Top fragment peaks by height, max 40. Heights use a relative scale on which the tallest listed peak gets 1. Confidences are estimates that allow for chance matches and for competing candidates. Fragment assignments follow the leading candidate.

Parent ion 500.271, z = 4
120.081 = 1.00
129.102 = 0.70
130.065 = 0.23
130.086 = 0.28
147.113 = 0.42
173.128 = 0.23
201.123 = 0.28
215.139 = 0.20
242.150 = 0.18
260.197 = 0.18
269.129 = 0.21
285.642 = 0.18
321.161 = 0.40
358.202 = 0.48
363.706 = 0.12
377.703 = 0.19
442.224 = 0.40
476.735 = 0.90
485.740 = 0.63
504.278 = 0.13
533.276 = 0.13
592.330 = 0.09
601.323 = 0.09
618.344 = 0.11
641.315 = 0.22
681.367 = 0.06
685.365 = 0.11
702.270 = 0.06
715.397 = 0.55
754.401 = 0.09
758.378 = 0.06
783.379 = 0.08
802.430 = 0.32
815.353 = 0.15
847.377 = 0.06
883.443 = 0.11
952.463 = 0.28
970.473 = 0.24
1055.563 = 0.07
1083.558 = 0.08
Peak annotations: [(120.081, "imm. F"), (129.102, "y1-H2O"), (130.086, "y1-NH3"), (147.113, "y1"), (173.128, "internal-SI-CO"), (201.123, "internal-SI"), (215.139, "internal-TL"), (260.197, "y2"), (285.642, "b4 2+"), (321.161, "b5 2+"), (358.202, "y6 2+"), (377.703, "b6 2+"), (442.224, "b7 2+"), (476.735, "b8-H2O 2+"), (485.740, "b8 2+"), (533.276, "b9-H2O 2+"), (601.323, "y5-NH3"), (618.344, "y5"), (641.315, "b5"), (715.397, "y6"), (754.401, "b6"), (802.430, "y7"), (883.443, "b7"), (952.463, "b8-H2O"), (970.473, "b8"), (1055.563, "a9"), (1083.558, "b9")]
Shortlist:
  RFHEALESILSPQETLK, high
Modifications: none; Molecular formula: C89H144N24O28; Share of listed intensity explained: 85%; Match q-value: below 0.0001; Source protein: Mitochondrial genome maintenance exonuclease 1 (MGME1, Q9BQP7); Protein positions: 178-194; Order not fixed by the main ion series: R1-E4, Q13-T15

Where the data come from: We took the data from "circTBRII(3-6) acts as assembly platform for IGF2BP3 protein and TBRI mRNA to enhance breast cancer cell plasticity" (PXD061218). Material from Homo sapiens was analysed. Recorded for this sample: strain: MDA-MB-231; material: cell lysate; extract: RNA pull-down with biotinylated antisense probe, on-bead tryptic digest. The protease here was trypsin. Instrument and fragmentation method: Orbitrap Exploris 480, HCD.